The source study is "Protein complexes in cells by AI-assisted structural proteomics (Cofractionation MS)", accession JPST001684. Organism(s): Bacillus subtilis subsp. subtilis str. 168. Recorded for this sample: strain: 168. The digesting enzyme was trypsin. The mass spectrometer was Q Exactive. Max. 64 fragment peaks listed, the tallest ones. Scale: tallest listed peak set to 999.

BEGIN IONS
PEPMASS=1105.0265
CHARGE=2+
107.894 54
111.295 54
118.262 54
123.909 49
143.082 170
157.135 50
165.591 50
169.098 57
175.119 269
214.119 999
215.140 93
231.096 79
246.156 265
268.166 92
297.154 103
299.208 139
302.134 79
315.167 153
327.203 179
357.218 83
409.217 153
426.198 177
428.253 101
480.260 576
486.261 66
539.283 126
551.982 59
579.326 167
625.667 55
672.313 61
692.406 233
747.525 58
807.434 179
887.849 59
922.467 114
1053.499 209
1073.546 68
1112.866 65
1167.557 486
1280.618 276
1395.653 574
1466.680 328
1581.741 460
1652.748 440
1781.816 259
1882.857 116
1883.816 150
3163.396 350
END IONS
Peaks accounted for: 175.119 is y1 +R; 246.156 is y2 +A; 409.217 is y3 +Y; 480.260 is y4 +A; 579.326 is y5 +V; 692.406 is y6 +I; 807.434 is y7 +D; 922.467 is y8 +D; 1053.499 is y9 +M; 1167.557 is y10 +N; 1280.618 is y11 +L; 1395.653 is y12 +D; 1466.680 is y13 +A; 1581.741 is y14 +D; 1652.748 is y15 +A; 1781.816 is y16 +E; 1882.857 is y17 +T; 143.082 is b2 +AA; 214.119 is b3 +A; 327.203 is b4 +L; 428.253 is b5 +T; 539.283 is b6-18; 299.208 is a4; 215.140 is LT internal; 231.096 is TE internal; 302.134 is TEA internal
Proposed peptides:
- AAALTEADADLNMDDIVAYAR (confidence 0.99)
Modified residues: none
Elemental formula: C93H149N25O35S
Calculated mass: 2208.0369 Da
Intensity explained: 78%
Bond coverage: 19 of 20
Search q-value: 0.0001
Measured neutral mass: 2208.038 Da
Order taken from the database: none